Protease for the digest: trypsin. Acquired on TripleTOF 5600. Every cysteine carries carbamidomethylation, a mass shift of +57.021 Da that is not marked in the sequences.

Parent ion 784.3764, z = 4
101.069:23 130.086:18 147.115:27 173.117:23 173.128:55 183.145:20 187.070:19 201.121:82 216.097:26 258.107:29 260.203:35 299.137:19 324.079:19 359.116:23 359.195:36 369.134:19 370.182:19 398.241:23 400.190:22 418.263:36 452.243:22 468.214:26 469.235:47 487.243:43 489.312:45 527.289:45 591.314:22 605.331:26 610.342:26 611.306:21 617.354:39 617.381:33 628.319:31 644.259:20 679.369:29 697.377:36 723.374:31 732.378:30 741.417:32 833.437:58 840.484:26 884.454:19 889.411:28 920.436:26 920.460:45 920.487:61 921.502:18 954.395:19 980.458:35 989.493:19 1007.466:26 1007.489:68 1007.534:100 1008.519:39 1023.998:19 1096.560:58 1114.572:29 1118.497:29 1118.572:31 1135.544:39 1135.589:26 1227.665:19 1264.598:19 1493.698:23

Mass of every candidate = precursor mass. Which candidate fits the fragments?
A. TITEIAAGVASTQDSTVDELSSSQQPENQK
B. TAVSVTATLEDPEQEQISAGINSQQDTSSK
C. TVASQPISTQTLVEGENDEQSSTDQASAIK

Choose C, TVASQPISTQTLVEGENDEQSSTDQASAIK. Matched b and y ions per candidate: 1 for A, 3 for B and 17 for C.

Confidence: 0.99
Annotated peaks:
Q immonium 101.069
y1-17 130.086
y1 147.115
a2 173.128
internal EG 187.070
b2 201.121
internal SQ 216.097
internal EQ 258.107
internal END 359.116
b4 359.195
y4 418.263
b5-18 469.235
b5 487.243
y5 489.312
y6 617.354
b7-18 679.369
b7 697.377
y7 732.378
y8 833.437
y9 920.460
y10-18 989.493
y10 1007.489
b11-18 1096.560
b11 1114.572
y11 1135.544
b12 1227.665
y12 1264.598
y14 1493.698